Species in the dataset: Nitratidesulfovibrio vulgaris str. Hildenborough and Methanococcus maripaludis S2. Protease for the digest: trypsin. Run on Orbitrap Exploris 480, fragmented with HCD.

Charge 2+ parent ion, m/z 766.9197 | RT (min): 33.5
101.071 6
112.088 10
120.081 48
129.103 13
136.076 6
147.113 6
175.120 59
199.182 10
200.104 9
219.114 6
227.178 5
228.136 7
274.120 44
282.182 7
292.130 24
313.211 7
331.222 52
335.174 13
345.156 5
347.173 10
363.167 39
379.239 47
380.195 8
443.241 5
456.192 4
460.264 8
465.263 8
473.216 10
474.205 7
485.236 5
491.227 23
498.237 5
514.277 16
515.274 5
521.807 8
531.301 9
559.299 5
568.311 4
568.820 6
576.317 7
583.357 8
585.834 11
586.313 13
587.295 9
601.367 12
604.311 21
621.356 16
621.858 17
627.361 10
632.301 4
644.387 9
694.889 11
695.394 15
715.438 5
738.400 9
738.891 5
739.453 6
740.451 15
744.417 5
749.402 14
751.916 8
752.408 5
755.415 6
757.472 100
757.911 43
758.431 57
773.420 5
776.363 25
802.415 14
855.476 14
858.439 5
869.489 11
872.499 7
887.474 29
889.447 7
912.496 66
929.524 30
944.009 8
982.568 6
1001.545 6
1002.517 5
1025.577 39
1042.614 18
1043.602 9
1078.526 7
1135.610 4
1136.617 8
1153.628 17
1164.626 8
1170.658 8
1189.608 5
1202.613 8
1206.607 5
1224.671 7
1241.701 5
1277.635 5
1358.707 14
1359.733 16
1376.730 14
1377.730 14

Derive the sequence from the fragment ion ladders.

The 2+ precursor at m/z 766.9197 corresponds to a neutral mass of 1531.825 Da.

For the y series, read from the C-terminus and start from water plus a proton (19.018):
y1 175.120: +156.102 = R
y2 331.222: +156.102 = R
y3 460.264: +129.042 = E
y4 531.301: +71.037 = A
y5 644.387: +113.086 = L/I
y6 757.472: +113.085 = L/I
y7 872.499: +115.027 = D
y8 929.524: +57.025 = G
y9 1042.614: +113.090 = L/I
y10 1170.658: +128.044 = Q
y11 1241.701: +71.043 = A
What is left from the last y ion to MH+: 291.13 = a gap, perhaps Q + Y

b ladder, read from the N-terminal end, beginning with a proton (1.007):
b ion 292.130: +291.123 = a gap, perhaps Q + Y
b ion 363.167: +71.037 = A
b ion 491.227: +128.060 = Q
b ion 604.311: +113.084 = L/I
b ion 776.363: +172.052 = a gap, perhaps D + G
b ion 889.447: +113.084 = L/I
b ion 1002.517: +113.070 = L/I
b ion 1202.613: +200.096 = a gap, perhaps A + E
b ion 1358.707: +156.094 = R
Last b -> MH+ - H2O (whole peptide): 156.11 = R

What the steps support is (291.123 Da)AQLGDLLAERR; they leave the rest open. Any L could be I.

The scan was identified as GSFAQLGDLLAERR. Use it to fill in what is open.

GSF weighs 291.122, for the gap of 291.123.
Total: 1531.811 Da calculated, 1531.825 Da from the precursor.

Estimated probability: 99%
Fragment annotation: 101.071 Q immonium, 112.088 R-17 immonium, 120.081 F immonium, 175.120 y1, 199.182 LL-28 internal, 200.104 AQ internal, 219.114 FA internal, 227.178 LL internal, 274.120 b3-18, 292.130 b3, 313.211 y2-18, 331.222 y2, 335.174 a4, 345.156 b4-18, 347.173 FAQ internal, 363.167 b4, 443.241 y3-17, 460.264 y3, 465.263 y8(2+), 473.216 b5-18, 474.205 b5-17, 491.227 b5, 514.277 y4-17, 521.807 y9(2+), 531.301 y4, 576.317 a6, 585.834 y10(2+), 604.311 b6, 621.356 y11(2+), 621.858 y11(2+) iso1, 627.361 y5-17, 644.387 y5, 694.889 y12(2+), 695.394 y12(2+) iso1, 738.400 y13(2+), 739.453 y6-18, 740.451 y6-17, 757.472 y6, 757.911 precursor-18(2+), 776.363 b8, 855.476 y7-17, 872.499 y7, 889.447 b9, 912.496 y8-17, 929.524 y8, 1002.517 b10, 1025.577 y9-17, 1042.614 y9, 1153.628 y10-17, 1170.658 y10, 1202.613 b12, 1224.671 y11-17, 1241.701 y11, 1358.707 b13